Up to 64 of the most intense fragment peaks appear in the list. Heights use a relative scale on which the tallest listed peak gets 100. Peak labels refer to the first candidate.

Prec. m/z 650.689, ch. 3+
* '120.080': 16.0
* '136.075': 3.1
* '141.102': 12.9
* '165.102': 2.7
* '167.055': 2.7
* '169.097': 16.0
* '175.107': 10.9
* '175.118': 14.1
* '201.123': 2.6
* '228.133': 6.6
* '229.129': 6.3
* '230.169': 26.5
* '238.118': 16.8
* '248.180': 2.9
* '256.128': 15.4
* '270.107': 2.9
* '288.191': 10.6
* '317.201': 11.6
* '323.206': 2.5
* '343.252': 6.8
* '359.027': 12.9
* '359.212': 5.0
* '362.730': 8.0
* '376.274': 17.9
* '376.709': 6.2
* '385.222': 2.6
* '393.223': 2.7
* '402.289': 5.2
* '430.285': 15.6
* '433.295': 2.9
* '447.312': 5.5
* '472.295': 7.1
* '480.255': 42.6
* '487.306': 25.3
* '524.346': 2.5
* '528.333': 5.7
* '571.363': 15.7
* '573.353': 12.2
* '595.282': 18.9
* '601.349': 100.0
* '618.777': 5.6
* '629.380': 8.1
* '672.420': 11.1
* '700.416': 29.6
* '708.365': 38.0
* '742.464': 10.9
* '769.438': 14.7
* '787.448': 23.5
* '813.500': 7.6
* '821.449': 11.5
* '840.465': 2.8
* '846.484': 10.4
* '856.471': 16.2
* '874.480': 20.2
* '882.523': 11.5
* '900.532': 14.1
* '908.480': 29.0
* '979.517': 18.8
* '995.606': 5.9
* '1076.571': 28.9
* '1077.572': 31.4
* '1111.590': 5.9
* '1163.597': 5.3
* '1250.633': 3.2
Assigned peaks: 175.118 -> y1 +R, 393.223 -> y3 +FA, 480.255 -> y4 +S, 595.282 -> y5 +D, 708.365 -> y6 +L, 821.449 -> y7 +I, 908.480 -> y8 +S, 979.517 -> y9 +A, 1076.571 -> y10 +P, 1163.597 -> y11 +S, 1250.633 -> y12 +S, 317.201 -> b1 +[+229.1629]-S, 430.285 -> b2 +I, 487.306 -> b3 +G, 601.349 -> b4 +N, 700.416 -> b5 +V, 787.448 -> b6 +S, 874.480 -> b7 +S, 229.129 -> y2-NH3, 769.438 -> b6-H2O, 856.471 -> b7-H2O, 1111.590 -> b10-H2O, 402.289 -> a2, 573.353 -> a4, 672.420 -> a5, 846.484 -> a7, 141.102 -> int. PA-CO, 169.097 -> int. PA, 201.123 -> int. SI, 238.118 -> int. SPA-H2O, 256.128 -> int. SPA, 120.080 -> imm. F, 230.169 -> tag ion, 1077.572 -> y10 M+1
Assignment: [+229.1629]-SIGNVSSPASILDSFAR - 0.99
Theoretical neutral mass: 1949.0421 Da | Cleavages seen: 15 of 16 | Taxon: Drosophila melanogaster | Observed mass: 1949.045 Da | Order taken from the database: F15-A16

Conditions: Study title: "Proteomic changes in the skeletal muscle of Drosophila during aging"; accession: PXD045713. Sample species: Drosophila melanogaster. The sample: run type: fraction series; strain: w1118; material: thorax (skeletal muscle), male; mixed conditions: age 1 week and 8 weeks; fraction: 4. The protease used was trypsin. Instrument: Orbitrap Fusion, HCD.